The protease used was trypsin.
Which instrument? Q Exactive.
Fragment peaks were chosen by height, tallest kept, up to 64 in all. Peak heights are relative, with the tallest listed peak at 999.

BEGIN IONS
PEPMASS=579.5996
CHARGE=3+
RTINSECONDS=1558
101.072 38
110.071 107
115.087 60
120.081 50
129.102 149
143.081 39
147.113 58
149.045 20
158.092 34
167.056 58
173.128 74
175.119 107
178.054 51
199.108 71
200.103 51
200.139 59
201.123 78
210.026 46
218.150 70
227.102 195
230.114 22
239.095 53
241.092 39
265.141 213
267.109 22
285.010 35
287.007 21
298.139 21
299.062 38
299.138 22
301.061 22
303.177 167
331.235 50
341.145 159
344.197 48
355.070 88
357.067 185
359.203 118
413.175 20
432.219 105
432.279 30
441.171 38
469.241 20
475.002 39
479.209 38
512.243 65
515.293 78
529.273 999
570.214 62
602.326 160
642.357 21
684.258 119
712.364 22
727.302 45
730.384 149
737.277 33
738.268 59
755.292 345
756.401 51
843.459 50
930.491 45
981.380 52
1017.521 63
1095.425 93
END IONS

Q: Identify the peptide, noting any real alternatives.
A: SSEHENAPENIPEAGR, probability 0.99

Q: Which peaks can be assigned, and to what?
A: y1 175.119, y3 303.177, y4 432.219, y5 529.273, y5 2+ 265.141, y6 642.357, y7 756.401, b4 441.171, b5 570.214, b6 684.258, b7 755.292, b9 981.380, b10 1095.425, y1-NH3 158.092, y5-NH3 512.243, b7-H2O 737.277, b7-NH3 738.268, a4 413.175, a7 727.302, int. PE-CO 199.108, int. PE 227.102, int. EH 267.109, int. APE 298.139, int. PEN 341.145, imm(H) 110.071